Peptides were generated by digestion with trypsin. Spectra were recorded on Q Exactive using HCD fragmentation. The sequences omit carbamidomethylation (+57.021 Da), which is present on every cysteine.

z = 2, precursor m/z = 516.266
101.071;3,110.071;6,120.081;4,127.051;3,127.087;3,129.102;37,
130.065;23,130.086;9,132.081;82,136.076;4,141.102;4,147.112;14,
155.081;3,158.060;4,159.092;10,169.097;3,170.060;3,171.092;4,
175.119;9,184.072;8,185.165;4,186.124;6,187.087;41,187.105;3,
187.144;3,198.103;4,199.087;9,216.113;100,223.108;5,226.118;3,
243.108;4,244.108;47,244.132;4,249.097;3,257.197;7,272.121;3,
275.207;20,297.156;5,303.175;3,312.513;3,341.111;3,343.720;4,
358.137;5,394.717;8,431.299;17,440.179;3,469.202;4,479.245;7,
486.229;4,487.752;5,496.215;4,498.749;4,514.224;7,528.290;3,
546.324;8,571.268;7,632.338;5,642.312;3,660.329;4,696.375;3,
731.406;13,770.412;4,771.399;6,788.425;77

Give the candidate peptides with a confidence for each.
GWGGQDGVKK
Conf.: secure
Alternatives: none close

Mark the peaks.
immonium Q 101.07, y1-H2O 129.10, y1-NH3 130.09, y1 147.11, immonium W 159.09, a2 216.11, GGQ internal 243.11, b2 244.11, y2-H2O 257.20, DGV internal 272.12, y2 275.21, GGQD internal 358.14, y8^2 394.72, y4 431.30, y9-NH3^2 479.25, y9^2 487.75, y5 546.32, y7 731.41, y8-H2O 770.41, y8-NH3 771.40, y8 788.43